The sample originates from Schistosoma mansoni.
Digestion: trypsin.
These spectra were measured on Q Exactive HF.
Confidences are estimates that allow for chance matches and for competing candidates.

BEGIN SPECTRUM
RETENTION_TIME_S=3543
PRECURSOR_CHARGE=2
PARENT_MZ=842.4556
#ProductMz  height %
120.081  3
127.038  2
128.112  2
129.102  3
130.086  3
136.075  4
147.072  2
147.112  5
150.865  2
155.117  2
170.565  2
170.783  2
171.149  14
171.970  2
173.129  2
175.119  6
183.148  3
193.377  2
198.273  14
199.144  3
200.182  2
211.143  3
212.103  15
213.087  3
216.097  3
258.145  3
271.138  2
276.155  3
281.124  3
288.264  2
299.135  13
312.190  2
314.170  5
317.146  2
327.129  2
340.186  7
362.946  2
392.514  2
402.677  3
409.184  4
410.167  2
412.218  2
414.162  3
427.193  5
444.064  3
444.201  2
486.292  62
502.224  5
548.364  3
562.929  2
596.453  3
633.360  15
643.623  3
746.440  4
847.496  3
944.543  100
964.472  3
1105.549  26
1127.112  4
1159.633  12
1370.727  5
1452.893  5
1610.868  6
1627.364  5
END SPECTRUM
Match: VVDPNSQPTLFPLEK [0.90]
Modifications: none
Chemical formula: C77H122N18O24
Theoretical neutral mass: 1682.8879 Da
Precursor mass error: +5.2 ppm
Explained intensity: 69%
Bonds covered: 10 of 14
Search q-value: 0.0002
Measured neutral mass: 1682.897 Da
Identified fragments: 147.11 (y1); 276.16 (y2); 486.29 (y4); 633.36 (y5); 746.44 (y6); 847.50 (y7); 944.54 (y8); 1159.63 (y10); 1370.73 (y12); 199.14 (b2); 314.17 (b3); 129.10 (y1-H2O); 130.09 (y1-NH3); 258.15 (y2-H2O); 171.15 (a2); 183.15 (internal PL-CO); 211.14 (internal PL); 212.10 (internal PN); 213.09 (internal DP); 216.10 (internal SQ); 281.12 (internal PNS-H2O); 299.14 (internal PNS); 312.19 (internal PTL); 327.13 (internal DPN); 340.19 (internal PLE); 414.16 (internal DPNS); 427.19 (internal PNSQ); 120.08 (immonium F)